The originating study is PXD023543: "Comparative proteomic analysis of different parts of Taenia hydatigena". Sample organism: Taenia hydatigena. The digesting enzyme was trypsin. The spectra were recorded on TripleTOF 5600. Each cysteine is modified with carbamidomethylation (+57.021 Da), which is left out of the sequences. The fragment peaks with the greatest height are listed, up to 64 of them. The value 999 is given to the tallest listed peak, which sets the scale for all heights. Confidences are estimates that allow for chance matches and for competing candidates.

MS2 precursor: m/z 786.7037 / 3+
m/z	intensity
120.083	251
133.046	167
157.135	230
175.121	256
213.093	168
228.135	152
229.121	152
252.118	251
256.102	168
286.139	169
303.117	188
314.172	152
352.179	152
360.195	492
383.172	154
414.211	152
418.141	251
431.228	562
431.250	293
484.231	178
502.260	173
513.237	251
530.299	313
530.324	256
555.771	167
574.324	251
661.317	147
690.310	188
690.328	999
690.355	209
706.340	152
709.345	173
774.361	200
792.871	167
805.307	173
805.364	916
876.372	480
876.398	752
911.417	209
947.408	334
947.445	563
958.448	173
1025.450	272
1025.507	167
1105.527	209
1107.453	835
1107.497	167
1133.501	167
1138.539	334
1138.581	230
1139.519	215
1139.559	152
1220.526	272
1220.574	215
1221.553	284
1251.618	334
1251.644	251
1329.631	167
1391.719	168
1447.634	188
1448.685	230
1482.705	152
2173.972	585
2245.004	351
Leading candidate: IAEETMVHNLLCAADCVAGGAR (high, 99%)
Molecular formula: C96H160N30O33S3 | Precursor error: -1.4 ppm | Backbone bonds with an ion: 17 of 21 | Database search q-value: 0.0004 | Protein: Glycogen debranching enzyme (TASK_LOCUS4414, A0A158R7U9)
Ion assignments: 157.135 is a2; 175.121 is y1; 228.135 is internal NL; 314.172 is b3; 360.195 is y4; 414.211 is y5-NH3; 418.141 is internal CAAD; 431.228 is y5; 513.237 is b9²⁺; 530.299 is y6; 690.328 is y7; 706.340 is b12²⁺; 774.361 is b7; 792.871 is y15²⁺; 805.364 is y8; 876.398 is y9; 911.417 is b8; 947.445 is y10; 958.448 is y18²⁺; 1107.453 is y11; 1138.539 is b10; 1220.574 is y12; 1251.644 is b11; 1482.705 is b13; 2173.972 is y20; 2245.004 is y21